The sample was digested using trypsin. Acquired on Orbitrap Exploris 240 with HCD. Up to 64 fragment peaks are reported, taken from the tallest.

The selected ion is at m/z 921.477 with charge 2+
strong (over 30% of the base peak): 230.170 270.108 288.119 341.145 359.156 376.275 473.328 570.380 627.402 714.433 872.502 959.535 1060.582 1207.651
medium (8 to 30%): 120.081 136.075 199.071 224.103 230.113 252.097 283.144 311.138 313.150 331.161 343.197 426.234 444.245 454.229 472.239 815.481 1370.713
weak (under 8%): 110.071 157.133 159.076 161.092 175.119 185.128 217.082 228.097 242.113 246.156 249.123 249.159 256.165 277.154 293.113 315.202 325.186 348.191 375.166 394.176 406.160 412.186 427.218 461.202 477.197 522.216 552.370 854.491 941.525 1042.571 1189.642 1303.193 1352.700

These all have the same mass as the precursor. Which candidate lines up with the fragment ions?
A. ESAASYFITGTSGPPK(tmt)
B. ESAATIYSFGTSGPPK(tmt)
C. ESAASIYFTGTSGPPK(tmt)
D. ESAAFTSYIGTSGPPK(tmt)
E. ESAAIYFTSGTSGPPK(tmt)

Result: E, ESAAIYFTSGTSGPPK(tmt). b and y ion matches: 10 for A, 10 for B, 10 for C, 10 for D and 15 for E.

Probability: 0.99
Fragment annotation: imm(F) (120.081); imm(Y) (136.075); int AI-CO (157.133); int SA (159.076); int AI (185.128); b2-H2O (199.071); b2 (217.082); int SGP-H2O (224.103); int SAA (230.113); whole tag (230.170); int SGP (242.113); int FT (249.123); int IY-CO (249.159); int AAI (256.165); b3-H2O (270.108); int IY (277.154); int YF-CO (283.144); b3 (288.119); int YF (311.138); a4 (331.161); b4-H2O (341.145); int SAAI (343.197); int AIY (348.191); b4 (359.156); y1 (376.275); int YFT-H2O (394.176); int YFT (412.186); a5 (444.245); b5-H2O (454.229); b5 (472.239); y2 (473.328); y3-H2O (552.370); y3 (570.380); y4 (627.402); y5 (714.433); y6 (815.481); y7-H2O (854.491); y7 (872.502); y8-H2O (941.525); y8 (959.535); y9-H2O (1042.571); y9 (1060.582); y10-H2O (1189.642); y10 (1207.651); y11-H2O (1352.700); y11 (1370.713)